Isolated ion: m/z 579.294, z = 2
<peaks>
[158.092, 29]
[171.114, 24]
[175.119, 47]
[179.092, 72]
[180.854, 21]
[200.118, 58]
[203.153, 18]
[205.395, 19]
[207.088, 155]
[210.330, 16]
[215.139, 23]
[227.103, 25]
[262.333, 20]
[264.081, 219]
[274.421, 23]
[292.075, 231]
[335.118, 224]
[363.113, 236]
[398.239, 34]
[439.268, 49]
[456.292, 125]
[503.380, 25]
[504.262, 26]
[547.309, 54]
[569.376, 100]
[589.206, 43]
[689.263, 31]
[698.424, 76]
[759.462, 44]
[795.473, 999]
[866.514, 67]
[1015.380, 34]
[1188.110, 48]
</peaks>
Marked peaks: 456.29 [y4] | 569.38 [y5] | 698.42 [y6] | 439.27 [y4-NH3] | 175.12 [y1] | 589.21 [b5] | 158.09 [y1-NH3]
Interpretation: NETDELIPAR
Match confidence: fairly confident, 90%
Mods: none
Formula: C48H80N14O19
Calculated mass: 1156.5724 Da
Share of listed intensity explained: 15%
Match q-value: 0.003
From protein: Reverse transcriptase domain-containing protein (AXX17_ATUG02360, A0A178U5Y0)
Protein positions: 461-470
Organism: Arabidopsis thaliana

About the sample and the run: Taxonomy: Arabidopsis thaliana. The proteins had been digested by trypsin.